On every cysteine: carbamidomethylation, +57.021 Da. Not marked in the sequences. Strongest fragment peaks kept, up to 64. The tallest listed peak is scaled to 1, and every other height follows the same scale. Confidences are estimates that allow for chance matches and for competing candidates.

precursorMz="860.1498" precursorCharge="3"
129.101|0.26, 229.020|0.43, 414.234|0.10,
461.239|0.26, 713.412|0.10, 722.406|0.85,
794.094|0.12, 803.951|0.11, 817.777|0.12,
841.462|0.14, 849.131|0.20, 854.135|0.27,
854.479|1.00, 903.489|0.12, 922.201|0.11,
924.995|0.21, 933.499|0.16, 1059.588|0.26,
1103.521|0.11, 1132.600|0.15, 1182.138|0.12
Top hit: KAVDSLVPIGRGQRELIIGDRQTG
Conf.: 60%
Close rivals: another sequence or form - 40%
Neutral mass: 2577.428 Da
Annotated peaks: 461.239 y4; 933.499 y17^2+; 414.234 b4; 713.412 b7; 803.951 b15^2+; 1059.588 b20^2+; 841.462 y8-H2O; 924.995 y17-NH3^2+; 854.135 precursor-H2O^3+; 854.479 precursor-NH3^3+

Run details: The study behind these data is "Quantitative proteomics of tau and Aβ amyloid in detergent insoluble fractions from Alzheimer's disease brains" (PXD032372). Species sampled: Homo sapiens. Conditions of this sample: material: frontal cortex; clinical group: Alzheimer's disease. The digestion used Lys-N. Instrument: Orbitrap Eclipse, HCD.